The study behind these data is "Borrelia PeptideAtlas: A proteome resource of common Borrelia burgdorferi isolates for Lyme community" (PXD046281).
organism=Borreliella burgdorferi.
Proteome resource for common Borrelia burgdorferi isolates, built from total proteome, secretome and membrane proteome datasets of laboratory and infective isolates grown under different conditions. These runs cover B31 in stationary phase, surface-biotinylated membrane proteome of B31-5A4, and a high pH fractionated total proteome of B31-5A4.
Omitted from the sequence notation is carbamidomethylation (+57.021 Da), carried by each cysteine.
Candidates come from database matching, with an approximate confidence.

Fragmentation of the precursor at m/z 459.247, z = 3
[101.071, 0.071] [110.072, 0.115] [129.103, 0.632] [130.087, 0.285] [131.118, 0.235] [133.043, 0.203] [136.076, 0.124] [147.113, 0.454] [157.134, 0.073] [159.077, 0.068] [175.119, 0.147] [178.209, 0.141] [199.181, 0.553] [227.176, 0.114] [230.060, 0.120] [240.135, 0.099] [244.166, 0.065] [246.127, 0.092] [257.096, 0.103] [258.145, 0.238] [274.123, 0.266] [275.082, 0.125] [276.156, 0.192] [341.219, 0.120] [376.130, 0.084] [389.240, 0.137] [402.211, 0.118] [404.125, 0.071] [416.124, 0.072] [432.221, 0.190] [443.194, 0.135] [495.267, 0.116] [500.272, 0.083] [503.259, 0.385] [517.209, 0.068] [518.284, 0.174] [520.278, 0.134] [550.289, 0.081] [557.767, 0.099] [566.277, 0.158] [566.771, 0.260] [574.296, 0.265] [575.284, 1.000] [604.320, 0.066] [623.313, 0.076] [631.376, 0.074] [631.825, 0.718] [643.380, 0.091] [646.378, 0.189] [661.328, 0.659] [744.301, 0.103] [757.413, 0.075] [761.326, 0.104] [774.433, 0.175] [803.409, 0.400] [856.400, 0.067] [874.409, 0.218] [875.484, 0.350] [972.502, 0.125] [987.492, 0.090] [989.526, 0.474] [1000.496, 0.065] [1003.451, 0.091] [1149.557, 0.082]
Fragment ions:
y1 147.113
y2 276.156
y3 389.240
y4 518.284
y5 646.378
y6 774.433
y7 875.484
y8 989.526
y8^2+ 495.267
y9 1149.557
y9^2+ 575.284
y10^2+ 631.825
b2 227.176
b8 987.492
y1-H2O 129.103
y1-NH3 130.087
y2-H2O 258.145
y4-H2O 500.272
y6-NH3 757.413
y8-NH3 972.502
y9-H2O^2+ 566.277
y9-NH3^2+ 566.771
y10-NH3^2+ 623.313
a2 199.181
int LC-CO 246.127
int LC 274.123
int CN 275.082
int CNT 376.130
imm Q 101.071
imm C(cam) 133.043
Top candidate: ILCNTQKELEK (prob. 0.99)
Mods: only the fixed ones | Molecular formula: C58H102N16O20S | Theoretical neutral mass: 1374.7177 Da